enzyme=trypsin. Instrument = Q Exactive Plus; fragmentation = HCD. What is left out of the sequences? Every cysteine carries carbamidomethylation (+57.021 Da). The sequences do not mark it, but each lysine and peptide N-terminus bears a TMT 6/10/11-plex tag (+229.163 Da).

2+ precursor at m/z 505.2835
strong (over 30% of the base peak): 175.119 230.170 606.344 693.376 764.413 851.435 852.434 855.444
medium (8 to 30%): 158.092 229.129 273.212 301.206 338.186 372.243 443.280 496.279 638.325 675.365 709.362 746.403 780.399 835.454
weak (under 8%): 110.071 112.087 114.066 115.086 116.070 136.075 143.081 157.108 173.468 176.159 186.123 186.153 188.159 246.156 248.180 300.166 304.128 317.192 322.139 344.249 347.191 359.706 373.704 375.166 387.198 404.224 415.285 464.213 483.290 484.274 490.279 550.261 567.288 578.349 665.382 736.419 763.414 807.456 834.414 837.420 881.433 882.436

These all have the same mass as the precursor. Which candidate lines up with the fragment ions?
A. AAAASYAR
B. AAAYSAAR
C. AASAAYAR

AAAYSAAR (B).

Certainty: 99%
Assignments: y1 at 175.119, b5 at 693.376, b6 at 764.413, cleaved tag at 230.170, b4 at 606.344, b3 at 443.280, y7 at 709.362, b5-H2O at 675.365, b1 at 301.206, b7 at 835.454, y2-NH3 at 229.129, y1-NH3 at 158.092, precursor-H2O^2 at 496.279, b2 at 372.243, y6 at 638.325, a1 at 273.212, b6-H2O at 746.403, a6 at 736.419, y5 at 567.288, imm Y at 136.075, y3-NH3 at 300.166, imm R-NH3 at 112.087, a4 at 578.349, y4-NH3 at 387.198, a2 at 344.249, y4 at 404.224, int. AA-CO at 115.086, a5 at 665.382, a7 at 807.456, y3 at 317.192, y2 at 246.156, a3 at 415.285, y5-NH3 at 550.261, int. AA at 143.081, int. AYS at 322.139, int. AYS-H2O at 304.128, y1-H2O at 157.108